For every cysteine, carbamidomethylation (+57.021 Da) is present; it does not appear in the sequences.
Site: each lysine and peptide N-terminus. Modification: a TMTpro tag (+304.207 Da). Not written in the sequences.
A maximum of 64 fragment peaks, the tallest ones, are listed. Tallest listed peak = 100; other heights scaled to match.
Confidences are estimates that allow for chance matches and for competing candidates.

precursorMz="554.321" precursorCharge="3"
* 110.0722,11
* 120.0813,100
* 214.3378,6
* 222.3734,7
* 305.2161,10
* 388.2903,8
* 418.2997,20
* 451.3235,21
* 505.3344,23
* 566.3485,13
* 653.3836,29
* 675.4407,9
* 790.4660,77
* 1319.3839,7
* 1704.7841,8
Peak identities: y1 at 451.3235, y2 at 566.3485, y3 at 653.3836, b1 at 418.2997, b2 at 505.3344, b4 at 675.4407, b5 at 790.4660, immonium F at 120.0813, tag ion at 305.2161
Match: LSLGDFASDK - 99%
Elemental formula: C62[13C]14H123N13[15N]4O23
Bond coverage: 7 of 9
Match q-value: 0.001
Source protein: Ubiquitin carboxyl-terminal hydrolase 21 (Usp21, Q9QZL6)
Location: 488-497
Observed mass: 1659.941 Da

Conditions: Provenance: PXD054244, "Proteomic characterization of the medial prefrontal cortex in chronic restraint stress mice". Species: Mus musculus. Conditions of this sample: material: medial prefrontal cortex. Digestion protease: trypsin. Instrument | Orbitrap Fusion Lumos.